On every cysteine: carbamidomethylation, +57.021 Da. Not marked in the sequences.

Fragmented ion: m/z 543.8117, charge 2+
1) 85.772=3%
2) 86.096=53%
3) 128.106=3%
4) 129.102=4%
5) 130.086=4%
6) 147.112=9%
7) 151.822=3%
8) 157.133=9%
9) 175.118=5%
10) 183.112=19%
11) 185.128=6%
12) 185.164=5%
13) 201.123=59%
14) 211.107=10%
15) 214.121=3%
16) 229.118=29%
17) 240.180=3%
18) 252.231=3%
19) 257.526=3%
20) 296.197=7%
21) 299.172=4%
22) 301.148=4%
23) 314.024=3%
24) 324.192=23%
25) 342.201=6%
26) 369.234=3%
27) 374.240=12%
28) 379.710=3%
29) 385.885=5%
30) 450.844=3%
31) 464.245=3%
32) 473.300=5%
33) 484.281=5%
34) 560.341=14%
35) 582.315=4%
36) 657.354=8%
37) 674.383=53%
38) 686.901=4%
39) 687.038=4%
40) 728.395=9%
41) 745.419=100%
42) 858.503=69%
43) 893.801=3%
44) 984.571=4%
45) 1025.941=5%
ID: EVIANSVNLK
Match probability: 0.99
Modified residues: none
Theoretical neutral mass: 1085.6081 Da
Mass error: +0.7 ppm
Cleavages seen: 6 of 9
Organism: Treponema denticola
Precursor neutral mass: 1085.609 Da
Residues whose order the peaks leave open: E1-V2, S6-V7, N8-L9
Assignments:
- imm(L/I), 86.096
- y1-H2O+, 129.102
- y1-NH3+, 130.086
- y1+, 147.112
- internal IA-CO, 157.133
- internal IA, 185.128
- a2+, 201.123
- b2-H2O+, 211.107
- b2+, 229.118
- internal IAN, 299.172
- internal NSV, 301.148
- b3-H2O+, 324.192
- b3+, 342.201
- y3+, 374.240
- y5+, 560.341
- y6-NH3+, 657.354
- y6+, 674.383
- y7-NH3+, 728.395
- y7+, 745.419
- y8+, 858.503

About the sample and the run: For digestion, trypsin was used. Instrument = LTQ Orbitrap. Multiply charged fragments may be listed at their singly charged m/z, since the data were charge-deconvoluted.